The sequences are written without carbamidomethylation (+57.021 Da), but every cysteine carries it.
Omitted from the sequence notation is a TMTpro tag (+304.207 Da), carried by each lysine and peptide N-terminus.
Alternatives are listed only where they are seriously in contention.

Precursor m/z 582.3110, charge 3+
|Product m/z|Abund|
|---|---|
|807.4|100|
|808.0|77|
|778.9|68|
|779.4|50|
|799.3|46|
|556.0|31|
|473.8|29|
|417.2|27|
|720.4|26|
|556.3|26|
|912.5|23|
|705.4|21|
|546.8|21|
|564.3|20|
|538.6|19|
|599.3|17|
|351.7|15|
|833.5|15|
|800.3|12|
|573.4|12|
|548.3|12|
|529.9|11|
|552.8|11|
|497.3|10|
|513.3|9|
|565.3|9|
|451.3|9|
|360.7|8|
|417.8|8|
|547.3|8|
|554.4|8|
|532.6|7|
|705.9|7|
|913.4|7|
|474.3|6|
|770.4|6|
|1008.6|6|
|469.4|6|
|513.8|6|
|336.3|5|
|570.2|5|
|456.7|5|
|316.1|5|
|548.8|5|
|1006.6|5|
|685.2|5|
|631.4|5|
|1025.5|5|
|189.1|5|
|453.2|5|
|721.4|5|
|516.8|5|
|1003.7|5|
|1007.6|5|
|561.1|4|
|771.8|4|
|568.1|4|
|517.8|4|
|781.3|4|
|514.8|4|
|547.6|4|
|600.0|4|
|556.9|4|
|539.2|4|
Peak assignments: y2 (189.1), y3 (336.3), y4 (451.3), y5 (548.3), y7 (799.3), y8 (912.5), y8²⁺ (456.7), y9 (1025.5), y9²⁺ (513.3), y10²⁺ (548.8), b4 (720.4), b4²⁺ (360.7), b5 (833.5), b5²⁺ (417.2), b6²⁺ (473.8), b8²⁺ (599.3), b10²⁺ (705.4), b11²⁺ (778.9), b12²⁺ (807.4), y9-NH3 (1008.6), b3-H2O (631.4), b4 13C (721.4), y7 13C (800.3), y8 13C (913.4)
Proposed peptide: QESALLNHPDFGL
Confidence: confident
Mods: only the fixed ones
Elemental formula: C72[13C]7H122N18[15N]2O24
Precursor error: -0.3 ppm
Bond coverage: 9 of 12
From protein: cAMP-binding proteins-catabolite gene activator and regulatory subunit of cAMP-dependent protein kinase (KY5_2744, A0A291Q809)
Species: Streptomyces formicae
Residues whose order the peaks leave open: Q1-S3, N7-H8

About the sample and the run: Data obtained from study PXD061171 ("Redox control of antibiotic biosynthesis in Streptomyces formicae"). Species sampled: Streptomyces formicae. The sample: material: whole-cell biomass; medium: SFM agar; time: 5 days growth. The protease here was trypsin. Measured on Orbitrap Eclipse (CID). Low-resolution MS/MS; allow 0.5 m/z on fragment masses.